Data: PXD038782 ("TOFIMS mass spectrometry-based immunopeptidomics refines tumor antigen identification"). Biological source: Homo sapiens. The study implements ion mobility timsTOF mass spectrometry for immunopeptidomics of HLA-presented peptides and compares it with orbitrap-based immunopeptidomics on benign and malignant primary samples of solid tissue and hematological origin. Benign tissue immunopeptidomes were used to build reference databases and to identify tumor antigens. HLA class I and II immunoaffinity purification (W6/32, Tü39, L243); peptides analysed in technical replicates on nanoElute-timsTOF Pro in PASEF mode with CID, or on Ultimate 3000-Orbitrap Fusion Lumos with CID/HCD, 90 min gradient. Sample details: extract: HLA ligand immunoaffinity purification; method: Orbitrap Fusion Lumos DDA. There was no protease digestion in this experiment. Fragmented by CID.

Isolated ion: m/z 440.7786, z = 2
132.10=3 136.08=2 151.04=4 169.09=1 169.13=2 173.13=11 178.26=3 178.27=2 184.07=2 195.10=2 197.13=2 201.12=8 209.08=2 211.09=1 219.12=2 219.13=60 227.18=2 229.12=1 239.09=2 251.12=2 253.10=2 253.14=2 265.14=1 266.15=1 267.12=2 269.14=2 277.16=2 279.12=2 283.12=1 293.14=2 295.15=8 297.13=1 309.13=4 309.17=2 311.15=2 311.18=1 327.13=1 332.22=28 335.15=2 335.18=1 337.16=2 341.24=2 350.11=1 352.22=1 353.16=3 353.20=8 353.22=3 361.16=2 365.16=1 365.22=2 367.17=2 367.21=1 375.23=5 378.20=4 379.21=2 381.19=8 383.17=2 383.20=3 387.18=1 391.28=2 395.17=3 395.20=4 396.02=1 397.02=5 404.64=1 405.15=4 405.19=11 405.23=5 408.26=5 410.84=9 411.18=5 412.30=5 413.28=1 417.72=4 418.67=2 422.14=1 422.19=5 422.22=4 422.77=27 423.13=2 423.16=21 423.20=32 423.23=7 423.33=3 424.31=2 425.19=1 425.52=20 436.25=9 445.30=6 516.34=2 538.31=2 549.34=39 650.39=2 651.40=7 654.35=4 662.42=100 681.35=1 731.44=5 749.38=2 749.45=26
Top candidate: VPPAALISI, near certain, 98%
Theoretical neutral mass: 879.5430 Da
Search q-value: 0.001
Measured neutral mass: 879.543 Da
Residues the ladder does not order: V1-P2, P3-A4
Ion assignments:
662.42: b7
219.13: y2
549.34: b6
332.22: y3
749.45: b8
436.25: b5
201.12: y2-H2O
445.30: y4
408.26: a5
731.44: b8-H2O
132.10: y1
353.22: internal PAAL
169.13: a2
365.22: b4
197.13: b2
516.34: y5
227.18: internal LI
266.15: internal PPA